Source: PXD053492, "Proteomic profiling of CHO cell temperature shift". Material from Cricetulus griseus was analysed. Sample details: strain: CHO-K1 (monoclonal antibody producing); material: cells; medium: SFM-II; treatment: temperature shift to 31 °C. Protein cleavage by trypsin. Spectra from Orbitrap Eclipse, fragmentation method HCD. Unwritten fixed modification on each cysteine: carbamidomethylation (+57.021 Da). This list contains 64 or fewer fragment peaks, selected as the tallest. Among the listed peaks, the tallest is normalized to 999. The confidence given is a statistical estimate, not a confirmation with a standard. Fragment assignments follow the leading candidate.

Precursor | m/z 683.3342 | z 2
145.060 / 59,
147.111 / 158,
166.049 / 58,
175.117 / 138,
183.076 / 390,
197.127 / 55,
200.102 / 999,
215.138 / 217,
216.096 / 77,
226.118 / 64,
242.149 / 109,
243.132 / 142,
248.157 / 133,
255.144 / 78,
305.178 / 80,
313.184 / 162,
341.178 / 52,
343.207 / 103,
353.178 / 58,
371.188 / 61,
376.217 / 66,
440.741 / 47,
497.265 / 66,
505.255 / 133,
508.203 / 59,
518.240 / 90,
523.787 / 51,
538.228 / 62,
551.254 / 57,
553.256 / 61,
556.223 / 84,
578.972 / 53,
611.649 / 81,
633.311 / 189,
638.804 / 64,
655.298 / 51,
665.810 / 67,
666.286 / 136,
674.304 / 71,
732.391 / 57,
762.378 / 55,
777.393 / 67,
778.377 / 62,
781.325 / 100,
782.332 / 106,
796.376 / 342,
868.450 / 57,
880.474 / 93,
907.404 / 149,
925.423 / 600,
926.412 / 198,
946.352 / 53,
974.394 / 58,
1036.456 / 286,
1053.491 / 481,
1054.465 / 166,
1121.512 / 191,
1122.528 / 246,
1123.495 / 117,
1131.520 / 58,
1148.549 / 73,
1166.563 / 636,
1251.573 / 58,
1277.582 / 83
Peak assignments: [(147.111, "y1"), (248.157, "y2"), (376.217, "y3"), (505.255, "y4"), (633.311, "y5"), (796.376, "y6"), (925.423, "y7"), (1053.491, "y8"), (1166.563, "y9"), (200.102, "b2"), (313.184, "b3"), (778.377, "y6-H2O"), (907.404, "y7-H2O"), (1036.456, "y8-NH3"), (518.240, "y8-H2O(2+)"), (1148.549, "y9-H2O"), (1277.582, "y10-NH3"), (638.804, "y10-H2O(2+)"), (183.076, "b2-NH3"), (553.256, "b5-NH3"), (242.149, "int(QL)"), (353.178, "int(LQE-H2O)"), (371.188, "int(LQE)")]
Possible sequences:
1) AQLQEYQEQTK, probability 99%
Calculated monoisotopic mass: 1364.6572 Da; Intensity explained: 59%; Neutral mass: 1364.654 Da